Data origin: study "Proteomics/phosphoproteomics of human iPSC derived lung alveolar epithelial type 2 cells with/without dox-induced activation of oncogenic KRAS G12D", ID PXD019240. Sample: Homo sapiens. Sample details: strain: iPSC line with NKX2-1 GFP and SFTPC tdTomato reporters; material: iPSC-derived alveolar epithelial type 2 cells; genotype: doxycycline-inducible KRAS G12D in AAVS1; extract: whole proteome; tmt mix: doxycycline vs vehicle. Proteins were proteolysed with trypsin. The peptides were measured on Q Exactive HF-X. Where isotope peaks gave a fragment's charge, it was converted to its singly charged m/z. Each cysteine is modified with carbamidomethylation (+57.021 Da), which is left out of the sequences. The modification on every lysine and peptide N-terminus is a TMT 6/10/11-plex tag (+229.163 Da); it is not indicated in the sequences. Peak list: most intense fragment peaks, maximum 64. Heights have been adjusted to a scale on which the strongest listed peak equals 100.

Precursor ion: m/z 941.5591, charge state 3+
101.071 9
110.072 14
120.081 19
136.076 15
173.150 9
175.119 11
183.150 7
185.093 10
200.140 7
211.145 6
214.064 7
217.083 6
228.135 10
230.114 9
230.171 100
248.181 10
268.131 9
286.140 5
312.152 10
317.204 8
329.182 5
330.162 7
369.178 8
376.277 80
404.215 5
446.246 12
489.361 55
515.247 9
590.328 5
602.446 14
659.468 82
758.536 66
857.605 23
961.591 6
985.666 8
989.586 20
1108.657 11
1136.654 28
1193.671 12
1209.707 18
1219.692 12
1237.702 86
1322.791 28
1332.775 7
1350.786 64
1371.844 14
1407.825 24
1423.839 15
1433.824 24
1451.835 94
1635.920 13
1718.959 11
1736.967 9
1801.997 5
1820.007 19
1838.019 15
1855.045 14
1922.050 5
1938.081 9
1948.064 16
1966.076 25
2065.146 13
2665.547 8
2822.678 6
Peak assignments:
mz,ion
376.277,y_1
489.361,y_2
602.446,y_3
659.468,y_4
758.536,y_5
857.605,y_6
985.666,y_7
1371.844,y_11
317.204,b_1
446.246,b_2
989.586,b_4
1136.654,b_5
1237.702,b_6
1350.786,b_7
1451.835,b_8
1635.920,b_10
1736.967,b_11
1838.019,b_12
1966.076,b_13
2065.146,b_14
1219.692,b_6-H2O
1332.775,b_7-H2O
1433.824,b_8-H2O
1718.959,b_11-H2O
1820.007,b_12-H2O
1948.064,b_13-H2O
961.591,a_4
1108.657,a_5
1209.707,a_6
1322.791,a_7
1423.839,a_8
1938.081,a_13
2822.678,precursor
185.093,int. PS
200.140,int. QV-CO
228.135,int. QV
230.114,int. TQ
268.131,int. TPS-H2O
286.140,int. TPS
329.182,int. TQV
515.247,int. PSTTQ
101.071,immonium Q
120.081,immonium F
230.171,intact tag
Interpretation: SEWKFTITPSTTQVVGILK, probability 0.99
Modifications: only the fixed ones
Elemental formula: C123[13C]12H219N26[15N]3O35
Mass error: -0.3 ppm
Backbone bonds with an ion: 16 of 18
Protein: F-actin-capping protein subunit alpha-2 (CAPZA2, P47755)
Protein positions: 175-193
Organism: Homo sapiens